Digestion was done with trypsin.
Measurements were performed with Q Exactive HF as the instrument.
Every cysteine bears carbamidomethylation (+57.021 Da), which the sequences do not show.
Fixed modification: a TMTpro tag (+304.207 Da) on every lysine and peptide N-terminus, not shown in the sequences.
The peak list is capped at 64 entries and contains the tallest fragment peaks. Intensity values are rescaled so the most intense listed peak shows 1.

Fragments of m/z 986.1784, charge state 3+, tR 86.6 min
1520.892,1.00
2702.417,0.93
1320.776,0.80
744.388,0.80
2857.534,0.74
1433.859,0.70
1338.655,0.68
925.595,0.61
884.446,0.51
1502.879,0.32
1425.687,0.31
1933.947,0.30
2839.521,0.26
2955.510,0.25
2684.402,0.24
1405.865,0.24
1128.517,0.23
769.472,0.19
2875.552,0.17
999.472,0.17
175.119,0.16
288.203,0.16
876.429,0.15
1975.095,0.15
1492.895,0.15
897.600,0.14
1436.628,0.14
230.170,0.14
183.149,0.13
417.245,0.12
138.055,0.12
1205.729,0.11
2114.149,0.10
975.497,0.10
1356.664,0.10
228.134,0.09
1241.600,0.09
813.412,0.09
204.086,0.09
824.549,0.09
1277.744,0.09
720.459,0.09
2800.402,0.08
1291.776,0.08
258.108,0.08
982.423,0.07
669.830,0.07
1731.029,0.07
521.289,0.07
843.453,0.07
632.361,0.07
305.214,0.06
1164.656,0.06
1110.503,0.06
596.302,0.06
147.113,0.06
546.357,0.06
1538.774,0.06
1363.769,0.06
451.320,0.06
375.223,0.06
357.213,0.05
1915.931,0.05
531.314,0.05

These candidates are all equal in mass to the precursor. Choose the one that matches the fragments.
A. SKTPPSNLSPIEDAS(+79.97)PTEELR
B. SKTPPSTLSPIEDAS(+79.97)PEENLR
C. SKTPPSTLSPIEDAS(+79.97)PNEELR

A, sequence SKTPPSNLSPIEDAS(+79.97)PTEELR.

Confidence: secure, 99%
Annotated peaks:
175.119	y1
228.134	NL internal
288.203	y2
305.214	cleaved tag
417.245	y3
596.302	PPSNLS internal
669.830	y12-98^2
744.388	y6
813.412	y7-98
824.549	b2
884.446	y8-98
897.600	a3
925.595	b3
982.423	y8
999.472	y9-98
1128.517	y10-98
1241.600	y11-98
1320.776	b7
1338.655	y12-98
1405.865	a8
1425.687	y13-98
1433.859	b8
1436.628	y12
1492.895	a9
1502.879	b9-18
1520.892	b9
1538.774	y14-98
1731.029	b11
1933.947	y18-98
1975.095	b13